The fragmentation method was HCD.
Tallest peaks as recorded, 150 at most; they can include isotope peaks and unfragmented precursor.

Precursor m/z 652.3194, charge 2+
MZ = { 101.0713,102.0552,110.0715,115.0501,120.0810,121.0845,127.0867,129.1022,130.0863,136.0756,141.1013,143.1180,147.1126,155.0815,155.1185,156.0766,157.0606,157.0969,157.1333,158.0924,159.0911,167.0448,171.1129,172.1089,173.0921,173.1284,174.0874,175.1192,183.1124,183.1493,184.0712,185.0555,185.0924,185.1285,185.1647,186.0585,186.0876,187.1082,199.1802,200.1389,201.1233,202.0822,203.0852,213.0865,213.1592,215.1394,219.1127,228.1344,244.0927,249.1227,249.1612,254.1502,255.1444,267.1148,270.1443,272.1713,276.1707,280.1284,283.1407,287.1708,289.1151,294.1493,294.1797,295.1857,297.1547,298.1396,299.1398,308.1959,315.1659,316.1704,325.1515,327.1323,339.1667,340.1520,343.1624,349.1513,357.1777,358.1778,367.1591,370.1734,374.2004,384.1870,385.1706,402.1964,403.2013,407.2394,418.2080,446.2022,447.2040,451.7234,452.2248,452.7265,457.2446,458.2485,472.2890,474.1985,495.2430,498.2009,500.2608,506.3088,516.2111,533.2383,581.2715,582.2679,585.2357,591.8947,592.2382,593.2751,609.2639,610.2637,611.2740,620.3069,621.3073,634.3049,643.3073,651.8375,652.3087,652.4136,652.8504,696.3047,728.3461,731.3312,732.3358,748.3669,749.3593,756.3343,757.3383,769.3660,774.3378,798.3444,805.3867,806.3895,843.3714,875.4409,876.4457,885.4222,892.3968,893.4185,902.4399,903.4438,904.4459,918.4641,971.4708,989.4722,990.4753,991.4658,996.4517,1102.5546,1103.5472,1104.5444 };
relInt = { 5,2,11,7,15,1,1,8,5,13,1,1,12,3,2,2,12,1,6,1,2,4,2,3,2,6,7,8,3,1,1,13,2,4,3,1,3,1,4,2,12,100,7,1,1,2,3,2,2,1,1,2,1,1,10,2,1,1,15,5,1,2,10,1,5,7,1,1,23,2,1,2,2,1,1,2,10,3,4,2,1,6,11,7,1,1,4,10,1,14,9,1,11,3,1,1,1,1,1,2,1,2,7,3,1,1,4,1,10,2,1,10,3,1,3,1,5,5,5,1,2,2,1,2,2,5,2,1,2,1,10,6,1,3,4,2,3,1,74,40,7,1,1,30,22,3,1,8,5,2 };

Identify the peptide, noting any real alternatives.
SNLSPGQYYFK [very high]

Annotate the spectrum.
- immonium Q, 101.0713
- immonium F, 120.0810
- immonium F isotope, 121.0845
- PG-CO internal, 127.0867
- y1-H2O, 129.1022
- y1-NH3, 130.0863
- immonium Y, 136.0756
- y1, 147.1126
- PG internal, 155.0815
- SP-CO internal, 157.0969
- GQ-CO internal, 158.0924
- LS-CO internal, 173.1284
- a2, 174.0874
- LS-H2O internal, 183.1124
- b2-H2O, 184.0712
- b2-NH3, 185.0555
- SP internal, 185.0924
- GQ internal, 186.0876
- NL-CO internal, 200.1389
- LS internal, 201.1233
- b2, 202.0822
- b2 isotope, 203.0852
- NL internal, 228.1344
- y2-H2O, 276.1707
- PGQ internal, 283.1407
- a3, 287.1708
- y2, 294.1797
- y2 isotope, 295.1857
- b3-H2O, 297.1547
- b3-NH3, 298.1396
- YY-CO internal, 299.1398
- b3, 315.1659
- b3 isotope, 316.1704
- YY internal, 327.1323
- GQY internal, 349.1513
- SPGQ internal, 370.1734
- a4, 374.2004
- b4-H2O, 384.1870
- b4-NH3, 385.1706
- b4, 402.1964
- b4 isotope, 403.2013
- PGQY internal, 446.2022
- PGQY internal isotope, 447.2040
- y7 2+, 451.7234
- y7 2+ isotope, 452.2248
- y7 2+ 2nd isotope, 452.7265
- y3, 457.2446
- y3 isotope, 458.2485
- YYF internal, 474.1985
- y8 2+, 495.2430
- PGQYY internal, 609.2639
- PGQYY internal isotope, 610.2637
- y4, 620.3069
- y4 isotope, 621.3073
- p-H2O 2+, 643.3073
- y5, 748.3669
- PGQYYF internal, 756.3343
- PGQYYF internal isotope, 757.3383
- y6, 805.3867
- y6 isotope, 806.3895
- y7, 902.4399
- y7 isotope, 903.4438
- y7 2nd isotope, 904.4459
- y8, 989.4722
- y8 isotope, 990.4753
- y9, 1102.5546

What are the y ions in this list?
y1, y2, y3, y4, y5, y6, y7, y8 and y9.

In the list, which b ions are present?
b2, b3 and b4.